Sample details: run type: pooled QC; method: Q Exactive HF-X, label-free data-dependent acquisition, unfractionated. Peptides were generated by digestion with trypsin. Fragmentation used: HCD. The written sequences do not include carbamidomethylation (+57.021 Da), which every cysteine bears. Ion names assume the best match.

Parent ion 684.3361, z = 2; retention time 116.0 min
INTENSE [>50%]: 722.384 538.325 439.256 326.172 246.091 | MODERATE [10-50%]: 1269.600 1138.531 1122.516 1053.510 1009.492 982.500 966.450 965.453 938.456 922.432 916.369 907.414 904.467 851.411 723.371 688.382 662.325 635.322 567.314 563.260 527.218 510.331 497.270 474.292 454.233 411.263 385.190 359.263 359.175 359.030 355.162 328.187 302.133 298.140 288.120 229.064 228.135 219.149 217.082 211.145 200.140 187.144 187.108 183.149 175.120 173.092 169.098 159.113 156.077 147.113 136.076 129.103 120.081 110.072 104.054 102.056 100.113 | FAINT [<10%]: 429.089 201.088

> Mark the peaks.
156.077 → y1
497.270 → y4
722.384 → y6
938.456 → y8
1009.492 → y9
246.091 → b2
359.175 → b3
229.064 → b2-NH3
288.120 → int(ASE)
355.162 → int(EPQ)
454.233 → int(PQEV)
567.314 → int(PQEVL)
102.056 → imm E
104.054 → imm M
110.072 → imm H

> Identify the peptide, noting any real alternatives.
MNLASEPQEVLH
Match confidence: near certain
Also possible: none found

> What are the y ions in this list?
y1, y4, y6, y8 and y9.